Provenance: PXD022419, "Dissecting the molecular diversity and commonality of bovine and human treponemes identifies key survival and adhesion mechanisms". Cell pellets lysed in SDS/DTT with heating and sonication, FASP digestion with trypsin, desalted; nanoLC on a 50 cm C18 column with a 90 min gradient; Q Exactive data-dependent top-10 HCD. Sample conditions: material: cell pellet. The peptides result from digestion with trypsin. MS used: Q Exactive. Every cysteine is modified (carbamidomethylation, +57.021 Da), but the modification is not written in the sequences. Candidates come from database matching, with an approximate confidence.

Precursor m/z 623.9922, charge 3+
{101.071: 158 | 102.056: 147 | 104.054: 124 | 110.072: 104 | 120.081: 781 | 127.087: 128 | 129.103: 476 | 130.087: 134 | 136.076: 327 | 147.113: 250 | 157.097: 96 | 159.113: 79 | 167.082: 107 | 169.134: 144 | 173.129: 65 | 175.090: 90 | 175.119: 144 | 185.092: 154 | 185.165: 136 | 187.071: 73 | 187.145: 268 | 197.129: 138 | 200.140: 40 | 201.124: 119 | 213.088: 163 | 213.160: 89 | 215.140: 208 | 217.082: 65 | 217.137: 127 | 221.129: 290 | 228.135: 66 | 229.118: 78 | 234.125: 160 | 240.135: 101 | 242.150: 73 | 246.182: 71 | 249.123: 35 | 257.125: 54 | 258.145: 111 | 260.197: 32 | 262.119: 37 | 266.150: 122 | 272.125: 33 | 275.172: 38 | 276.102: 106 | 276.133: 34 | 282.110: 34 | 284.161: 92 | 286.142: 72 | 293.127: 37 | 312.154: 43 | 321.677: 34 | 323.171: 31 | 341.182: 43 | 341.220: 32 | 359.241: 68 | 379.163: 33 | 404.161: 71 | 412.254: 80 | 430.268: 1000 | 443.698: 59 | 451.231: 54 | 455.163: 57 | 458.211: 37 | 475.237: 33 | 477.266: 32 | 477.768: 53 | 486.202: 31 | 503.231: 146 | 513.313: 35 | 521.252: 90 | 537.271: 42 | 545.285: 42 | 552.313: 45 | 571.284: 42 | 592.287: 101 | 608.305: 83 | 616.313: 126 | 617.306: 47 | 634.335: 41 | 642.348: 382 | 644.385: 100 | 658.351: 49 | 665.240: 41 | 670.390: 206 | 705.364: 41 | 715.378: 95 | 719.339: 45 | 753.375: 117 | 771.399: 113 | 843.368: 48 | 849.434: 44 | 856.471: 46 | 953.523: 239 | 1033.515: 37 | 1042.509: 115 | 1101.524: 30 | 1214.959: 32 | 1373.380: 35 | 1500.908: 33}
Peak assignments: 430.268 -> y4; 129.103 -> y1-H2O; 642.348 -> y6; 147.113 -> y1; 101.071 -> a2; 102.056 -> imm. E; 503.231 -> b5; 130.087 -> y1-NH3; 616.313 -> b6; 104.054 -> imm. M; 266.150 -> int PSV-H2O; 753.375 -> y7-H2O; 1042.509 -> y10; 276.102 -> b3; 715.378 -> b7; 284.161 -> int PSV; 412.254 -> y4-H2O; 286.142 -> int IDG; 404.161 -> b4; 246.182 -> y2; 552.313 -> b6-CH4SO; 321.677 -> y6++; 475.237 -> a5; 272.125 -> int DGV; 341.220 -> int QVL; 486.202 -> b5-NH3
Top candidate: AGM(+15.99)QVLVIDGVEPDPSVK
Assignment confidence: very high, 99%
Elemental formula: C81H136N20O28S
Theoretical neutral mass: 1868.9554 Da
Explained intensity: 37%
Order taken from the database: A1-M3, D9-E12, P13-D14, P15-S16